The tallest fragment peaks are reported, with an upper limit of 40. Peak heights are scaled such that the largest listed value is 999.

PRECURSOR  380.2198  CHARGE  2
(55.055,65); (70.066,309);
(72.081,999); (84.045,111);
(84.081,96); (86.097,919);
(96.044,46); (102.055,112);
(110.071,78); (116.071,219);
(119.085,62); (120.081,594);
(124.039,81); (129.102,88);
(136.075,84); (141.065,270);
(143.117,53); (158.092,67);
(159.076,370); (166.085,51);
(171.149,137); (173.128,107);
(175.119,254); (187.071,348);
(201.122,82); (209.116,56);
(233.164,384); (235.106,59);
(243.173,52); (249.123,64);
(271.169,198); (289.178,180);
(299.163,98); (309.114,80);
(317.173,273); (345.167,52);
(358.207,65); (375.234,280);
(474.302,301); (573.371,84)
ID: GEVVSLR
Chance of being right: 95%
Calculated monoisotopic mass: 758.4287 Da | Matched intensity: 52% | Neutral mass: 758.425 Da | Order not fixed by the main ion series: G1-E2, S5-L6
Matched peaks:
immonium V 72.081
immonium L/I 86.097
a2 159.076
b2 187.071
y4 474.302
y3 375.234
y1 175.119
immonium E 102.055
immonium E-H2O 84.045
internal SL-CO 173.128
y5 573.371
internal SL 201.122
y1-NH3 158.092
y3-NH3 358.207

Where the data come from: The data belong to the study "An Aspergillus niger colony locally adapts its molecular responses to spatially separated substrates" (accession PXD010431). The biological source of the sample is Aspergillus niger. Conditions of this sample: extract: tryptic peptides. The peptides result from digestion with trypsin. Which instrument? Q Exactive.